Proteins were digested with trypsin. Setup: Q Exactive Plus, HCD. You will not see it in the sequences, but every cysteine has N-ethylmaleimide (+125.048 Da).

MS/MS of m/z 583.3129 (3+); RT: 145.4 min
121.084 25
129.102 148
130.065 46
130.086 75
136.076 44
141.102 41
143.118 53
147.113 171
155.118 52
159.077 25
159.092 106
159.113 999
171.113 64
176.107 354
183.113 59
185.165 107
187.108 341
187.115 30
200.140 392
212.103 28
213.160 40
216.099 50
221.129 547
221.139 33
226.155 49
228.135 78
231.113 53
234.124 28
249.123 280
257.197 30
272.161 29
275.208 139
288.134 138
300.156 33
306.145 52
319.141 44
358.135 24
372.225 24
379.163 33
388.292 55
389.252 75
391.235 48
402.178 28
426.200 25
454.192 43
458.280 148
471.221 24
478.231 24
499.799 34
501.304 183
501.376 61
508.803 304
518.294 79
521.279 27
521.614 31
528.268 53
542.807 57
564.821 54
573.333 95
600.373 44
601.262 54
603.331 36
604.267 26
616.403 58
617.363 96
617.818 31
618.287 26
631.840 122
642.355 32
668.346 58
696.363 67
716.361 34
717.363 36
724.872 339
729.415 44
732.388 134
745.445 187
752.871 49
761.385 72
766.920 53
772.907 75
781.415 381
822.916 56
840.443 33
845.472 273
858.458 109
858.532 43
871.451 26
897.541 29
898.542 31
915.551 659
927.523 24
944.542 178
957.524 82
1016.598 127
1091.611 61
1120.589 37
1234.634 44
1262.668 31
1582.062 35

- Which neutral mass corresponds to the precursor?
  1746.917 Da, where the mass equals 3 times (m/z − 1.00728).

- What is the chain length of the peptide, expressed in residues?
  Residues: 16.

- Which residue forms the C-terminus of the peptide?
  K, lysine.

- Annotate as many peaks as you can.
  y1-H2O at 129.102, y1-NH3 at 130.086, y1 at 147.113, a2 at 159.113, b2 at 187.108, y2-H2O at 257.197, y2 at 275.208, internal-LGE at 300.156, internal-GNF at 319.141, internal-GEGN at 358.135, y3-NH3 at 372.225, y3 at 389.252, y4 at 518.294, y14^3 at 521.279, y14^3 M+1 at 521.614, y10^2 at 603.331, y5 at 617.363, y11^2 at 631.840, y12^2 at 696.363, y13-NH3^2 at 716.361, y13^2 at 724.872, y6 at 732.388, y14-NH3^2 at 772.907, y14^2 at 781.415, y7 at 845.472, y8-NH3 at 927.523, y8 at 944.542, y9 at 1091.611, y11 at 1262.668

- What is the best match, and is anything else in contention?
  * SVLGEGNFVLDVENKK, 0.99
Another precursor seems to contribute: FTGLEDLLKK [z=2] - b2 at 249.123, b3 at 306.145, y3 at 388.292, y4 at 501.376, y5 at 616.403, y6 at 745.445, y7 at 858.532, y8 at 915.551, y9 at 1016.598